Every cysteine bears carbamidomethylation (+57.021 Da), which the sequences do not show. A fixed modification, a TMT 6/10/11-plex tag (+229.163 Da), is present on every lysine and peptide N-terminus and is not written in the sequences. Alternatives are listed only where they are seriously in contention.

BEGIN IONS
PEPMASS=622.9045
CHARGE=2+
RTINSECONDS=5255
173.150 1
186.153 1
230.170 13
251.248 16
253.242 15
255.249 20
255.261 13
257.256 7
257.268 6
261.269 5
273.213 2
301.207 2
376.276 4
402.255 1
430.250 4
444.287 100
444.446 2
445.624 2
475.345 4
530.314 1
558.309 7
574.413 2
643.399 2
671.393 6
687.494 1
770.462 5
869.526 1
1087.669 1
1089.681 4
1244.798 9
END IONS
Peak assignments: 376.28 y1 | 475.35 y2 | 574.41 y3 | 687.49 y4 | 301.21 b1 | 430.25 b2 | 558.31 b3 | 671.39 b4 | 770.46 b5 | 869.53 b6 | 273.21 a1 | 402.26 a2 | 530.31 a3 | 643.40 a4 | 1244.80 prec | 230.17 tag ion
Putative peptide: AEQLVVK (confidence 0.99)
Chemical formula: C51[13C]8H103N11[15N]2O15
Monoisotopic mass: 1243.7906 Da
Share of listed intensity explained: 25%
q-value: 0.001
Neutral mass: 1243.794 Da
Stretches of unproven order: none

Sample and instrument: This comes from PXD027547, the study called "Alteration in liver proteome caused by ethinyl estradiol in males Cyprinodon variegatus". Organism of origin: Cyprinodon variegatus. Experimental condition: run type: fraction series; material: liver; sex: male; TMT mix: 5 ethinyl estradiol 100 ng/L pools and 5 solvent control (DMSO) pools; time: 7 days exposure. enzyme=trypsin. For these measurements the instrument was LTQ Orbitrap Elite.